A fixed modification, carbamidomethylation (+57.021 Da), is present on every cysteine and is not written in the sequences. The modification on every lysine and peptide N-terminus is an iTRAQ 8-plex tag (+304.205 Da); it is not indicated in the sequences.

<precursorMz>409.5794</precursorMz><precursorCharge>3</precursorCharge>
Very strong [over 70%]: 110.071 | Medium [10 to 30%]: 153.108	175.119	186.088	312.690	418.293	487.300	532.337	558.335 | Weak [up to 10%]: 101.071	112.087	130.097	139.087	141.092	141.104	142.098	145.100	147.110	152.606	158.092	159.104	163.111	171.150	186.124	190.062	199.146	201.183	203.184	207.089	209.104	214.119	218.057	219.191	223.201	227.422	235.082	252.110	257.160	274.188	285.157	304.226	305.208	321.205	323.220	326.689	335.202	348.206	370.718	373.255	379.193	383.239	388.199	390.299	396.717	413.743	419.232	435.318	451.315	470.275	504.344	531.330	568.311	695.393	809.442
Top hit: LNHANVVR
Conf.: 99%
Next best: none close
PTMs: only the fixed ones
Theoretical neutral mass: 1225.7198 Da
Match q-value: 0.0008
Order not shown by the fragments: none
Matched peaks: 175.119 -> y1, 274.188 -> y2, 373.255 -> y3, 487.300 -> y4, 558.335 -> y5, 695.393 -> y6, 348.206 -> y6^2+, 809.442 -> y7, 418.293 -> b1, 532.337 -> b2, 335.202 -> b3^2+, 370.718 -> b4^2+, 158.092 -> y1-NH3, 257.160 -> y2-NH3, 470.275 -> y4-NH3, 396.717 -> y7-NH3^2+, 326.689 -> b3-NH3^2+, 419.232 -> b5-NH3^2+, 390.299 -> a1, 504.344 -> a2, 171.150 -> internal VV-CO, 186.088 -> internal AN, 186.124 -> internal NV-CO, 199.146 -> internal VV, 209.104 -> internal HA, 214.119 -> internal NV, 252.110 -> internal NH, 285.157 -> internal ANV, 110.071 -> imm H, 112.087 -> imm R-NH3

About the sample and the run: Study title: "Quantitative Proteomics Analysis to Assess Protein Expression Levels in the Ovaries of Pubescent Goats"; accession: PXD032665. This one is from Capra hircus. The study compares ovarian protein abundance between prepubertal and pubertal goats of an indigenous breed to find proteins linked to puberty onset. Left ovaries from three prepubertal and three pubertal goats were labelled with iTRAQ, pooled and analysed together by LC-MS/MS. Experimental condition: strain: Anhui white goat; material: ovary; itraq mix: prepubertal and pubertal ovaries. Digestion: trypsin. Instrument | Q Exactive HF.